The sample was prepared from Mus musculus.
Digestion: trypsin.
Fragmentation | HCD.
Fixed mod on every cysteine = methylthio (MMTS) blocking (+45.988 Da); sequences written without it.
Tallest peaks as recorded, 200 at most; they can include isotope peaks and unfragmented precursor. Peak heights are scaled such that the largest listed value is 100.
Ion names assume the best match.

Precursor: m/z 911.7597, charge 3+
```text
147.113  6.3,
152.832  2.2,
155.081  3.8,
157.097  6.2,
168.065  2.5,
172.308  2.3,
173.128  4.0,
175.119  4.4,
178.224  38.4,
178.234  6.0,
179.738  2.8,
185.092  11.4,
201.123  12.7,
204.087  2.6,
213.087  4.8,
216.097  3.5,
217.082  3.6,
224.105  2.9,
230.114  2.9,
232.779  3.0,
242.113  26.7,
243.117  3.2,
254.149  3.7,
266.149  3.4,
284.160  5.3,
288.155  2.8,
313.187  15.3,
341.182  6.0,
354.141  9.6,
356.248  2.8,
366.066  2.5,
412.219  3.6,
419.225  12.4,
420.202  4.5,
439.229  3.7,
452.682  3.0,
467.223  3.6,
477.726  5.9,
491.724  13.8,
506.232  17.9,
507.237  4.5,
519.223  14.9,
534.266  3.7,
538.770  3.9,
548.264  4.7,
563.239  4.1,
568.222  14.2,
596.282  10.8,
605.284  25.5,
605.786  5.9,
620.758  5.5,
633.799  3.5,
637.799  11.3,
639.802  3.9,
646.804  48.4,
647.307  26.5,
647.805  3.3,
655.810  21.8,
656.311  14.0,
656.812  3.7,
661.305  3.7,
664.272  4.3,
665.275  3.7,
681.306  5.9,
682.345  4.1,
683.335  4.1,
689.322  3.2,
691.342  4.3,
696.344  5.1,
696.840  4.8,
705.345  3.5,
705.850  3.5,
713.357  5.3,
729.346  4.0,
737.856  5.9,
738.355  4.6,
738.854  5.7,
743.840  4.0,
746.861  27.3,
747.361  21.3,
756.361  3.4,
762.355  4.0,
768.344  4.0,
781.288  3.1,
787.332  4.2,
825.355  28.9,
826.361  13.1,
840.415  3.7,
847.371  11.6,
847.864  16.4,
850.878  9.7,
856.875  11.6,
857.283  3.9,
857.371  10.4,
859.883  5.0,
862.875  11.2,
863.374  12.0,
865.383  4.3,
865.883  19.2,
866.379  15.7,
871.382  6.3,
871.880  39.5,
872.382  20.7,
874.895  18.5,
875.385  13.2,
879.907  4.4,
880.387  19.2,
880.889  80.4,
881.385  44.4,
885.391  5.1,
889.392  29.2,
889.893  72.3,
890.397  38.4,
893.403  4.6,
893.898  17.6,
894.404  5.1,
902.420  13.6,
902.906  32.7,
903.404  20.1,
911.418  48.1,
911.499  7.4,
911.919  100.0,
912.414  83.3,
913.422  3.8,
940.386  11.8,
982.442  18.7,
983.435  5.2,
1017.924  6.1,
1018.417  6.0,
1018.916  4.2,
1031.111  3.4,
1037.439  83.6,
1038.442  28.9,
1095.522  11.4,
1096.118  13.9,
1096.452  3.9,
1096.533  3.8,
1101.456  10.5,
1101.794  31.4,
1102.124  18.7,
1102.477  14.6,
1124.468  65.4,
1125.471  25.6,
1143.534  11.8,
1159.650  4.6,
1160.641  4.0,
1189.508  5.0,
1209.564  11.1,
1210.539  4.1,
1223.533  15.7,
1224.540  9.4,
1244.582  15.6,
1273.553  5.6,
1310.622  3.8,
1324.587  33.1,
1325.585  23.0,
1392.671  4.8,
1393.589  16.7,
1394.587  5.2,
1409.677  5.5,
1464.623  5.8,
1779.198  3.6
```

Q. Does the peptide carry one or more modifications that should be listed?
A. Yes, the peptide carries deamidation on N2.

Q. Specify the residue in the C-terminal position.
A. The residue is lysine (K).

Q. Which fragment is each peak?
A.
y1	147.113
int(SP-CO)	157.097
int(TV-CO)	173.128
int(SP)	185.092
int(TV)	201.123
int(PD)	213.087
int(NT)	216.097
b2	217.082
int(VSP-H2O)	266.149
int(VSP)	284.160
int(TVS)	288.155
b3	354.141
y5	419.225
a4	439.229
b4	467.223
b9++	491.724
b5-H2O	506.232
b5-H2O iso1	507.237
y11++	519.223
b10++	548.264
y6	568.222
b11-H2O++	596.282
b11++	605.284
b11++ iso1	605.786
b12-H2O++	646.804
b12-H2O++ iso1	647.307
b12-H2O++ iso2	647.805
b12++	655.810
b12++ iso1	656.311
b12++ iso2	656.812
b6	661.305
y7-NH3	664.272
y7-NH3 iso1	665.275
y7	681.306
b13-H2O++	696.344
b13-H2O++ iso1	696.840
b13++	705.345
b13++ iso1	705.850
b14-H2O++	746.861
b14-H2O++ iso1	747.361
b7	762.355
y8	768.344
y9	825.355
y9 iso1	826.361
y10	940.386
b9	982.442
y11	1037.439
y11 iso1	1038.442
b10	1095.522
b10 iso1	1096.533
y12	1124.468
y12 iso1	1125.471
b11	1209.564
y13	1223.533
y13 iso1	1224.540
b12	1310.622
y14	1324.587
y14 iso1	1325.585
b13	1409.677

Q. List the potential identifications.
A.
1. TN(deam)HIGHTGYLNTVTVSPDGSLCASGGK 0.95

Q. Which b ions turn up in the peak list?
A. b2, b3, b4, b6, b7, b9, b10, b11, b12 and b13.

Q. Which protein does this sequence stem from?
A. Small ribosomal subunit protein RACK1 (Rack1, P68040), residues 186 to 212.

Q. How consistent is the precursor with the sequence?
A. The error is +1.4 ppm, given a calculated m/z of 911.7584.

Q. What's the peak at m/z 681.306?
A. What appears at m/z 681.306 is y7, namely the last 7 residues (LCASGGK), charge 1+.